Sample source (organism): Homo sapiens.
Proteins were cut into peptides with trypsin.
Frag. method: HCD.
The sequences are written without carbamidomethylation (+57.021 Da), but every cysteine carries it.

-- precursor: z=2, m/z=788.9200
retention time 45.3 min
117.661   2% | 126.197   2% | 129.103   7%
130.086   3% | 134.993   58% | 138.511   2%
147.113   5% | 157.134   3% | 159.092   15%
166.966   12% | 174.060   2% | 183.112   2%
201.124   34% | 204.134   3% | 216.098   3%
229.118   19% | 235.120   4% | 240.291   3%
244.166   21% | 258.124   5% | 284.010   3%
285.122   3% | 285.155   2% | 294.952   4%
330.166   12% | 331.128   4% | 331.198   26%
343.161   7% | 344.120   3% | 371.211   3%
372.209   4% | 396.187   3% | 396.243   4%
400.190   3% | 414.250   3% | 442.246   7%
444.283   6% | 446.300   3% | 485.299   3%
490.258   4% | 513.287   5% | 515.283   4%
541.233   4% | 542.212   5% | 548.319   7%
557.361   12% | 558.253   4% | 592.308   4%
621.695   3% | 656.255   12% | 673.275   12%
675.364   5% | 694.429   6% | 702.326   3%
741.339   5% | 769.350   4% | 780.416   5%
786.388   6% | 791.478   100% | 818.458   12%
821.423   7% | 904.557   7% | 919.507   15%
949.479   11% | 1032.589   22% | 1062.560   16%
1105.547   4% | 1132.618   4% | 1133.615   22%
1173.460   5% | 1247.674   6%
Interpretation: DLTNNN[Deamidated]IPHLLSPK
Posterior probability: 0.75
Close rivals: DLTNN[Deamidated]NIPHLLSPK (0.20)
Localization is not certain.
Source protein: Cyclin-dependent kinase-like 5 (CDKL5, O76039); Residues: 396-409; Neutral mass: 1575.825 Da
Annotated peaks, taking the likeliest candidate:
y1-H2O	129.103
y1-NH3	130.086
y1	147.113
a2	201.124
int TN	216.098
b2	229.118
int PH	235.120
y2	244.166
b3	330.166
y3	331.198
int NN[Deamidated]I	343.161
int NNN[Deamidated]	344.120
y7²⁺	396.243
y4	444.283
int PHLLS	548.319
y5	557.361
b5	558.253
b6-NH3	656.255
b6	673.275
y6	694.429
y7	791.478
y8	904.557
y11	1247.674